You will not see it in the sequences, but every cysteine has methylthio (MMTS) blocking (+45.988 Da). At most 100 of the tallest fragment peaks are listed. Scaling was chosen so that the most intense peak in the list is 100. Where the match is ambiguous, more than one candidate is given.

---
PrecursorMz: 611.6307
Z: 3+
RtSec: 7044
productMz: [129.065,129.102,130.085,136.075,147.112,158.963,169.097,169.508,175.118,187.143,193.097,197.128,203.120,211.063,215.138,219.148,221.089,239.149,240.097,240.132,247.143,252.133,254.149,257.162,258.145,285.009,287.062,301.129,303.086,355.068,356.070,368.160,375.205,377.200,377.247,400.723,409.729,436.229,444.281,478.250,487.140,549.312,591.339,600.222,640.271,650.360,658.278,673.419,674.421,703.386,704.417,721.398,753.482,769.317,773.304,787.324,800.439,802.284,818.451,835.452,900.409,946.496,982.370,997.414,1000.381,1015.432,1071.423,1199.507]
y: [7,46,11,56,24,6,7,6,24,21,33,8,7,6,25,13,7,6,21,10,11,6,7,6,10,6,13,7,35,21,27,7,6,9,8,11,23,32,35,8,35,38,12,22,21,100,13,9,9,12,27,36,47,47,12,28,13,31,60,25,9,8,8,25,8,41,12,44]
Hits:
#1 ELYHDEIDPATLNFR - very high, 99%
Elemental formula: C82H121N21O27; Theoretical neutral mass: 1831.8741 Da; Intensity explained: 44%; Backbone bonds with an ion: 9 of 14; Organism: Saccharomyces cerevisiae; Peptide ends: one end was not made by the enzyme
Matched peaks: 175.12: y1, 436.23: y3, 549.31: y4, 650.36: y5, 721.40: y6, 818.45: y7, 409.73: y7++, 658.28: b5, 787.32: b6, 900.41: b7, 1015.43: b8, 703.39: y6-H2O, 800.44: y7-H2O, 400.72: y7-H2O++, 640.27: b5-H2O, 769.32: b6-H2O, 215.14: a2, 169.10: internal PA, 301.13: internal YH, 375.21: internal LNF, 136.08: immonium Y

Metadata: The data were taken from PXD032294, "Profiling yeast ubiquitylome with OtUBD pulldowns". Source organism: Saccharomyces cerevisiae. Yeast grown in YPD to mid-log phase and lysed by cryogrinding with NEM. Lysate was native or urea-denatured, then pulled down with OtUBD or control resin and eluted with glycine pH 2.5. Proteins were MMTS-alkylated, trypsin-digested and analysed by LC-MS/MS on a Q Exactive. Conditions of this sample: material: whole cell lysate, affinity pulldown eluate; medium: YPD; time: mid-exponential phase. The digest was prepared with trypsin. The mass spectrometer used for acquisition was Q Exactive.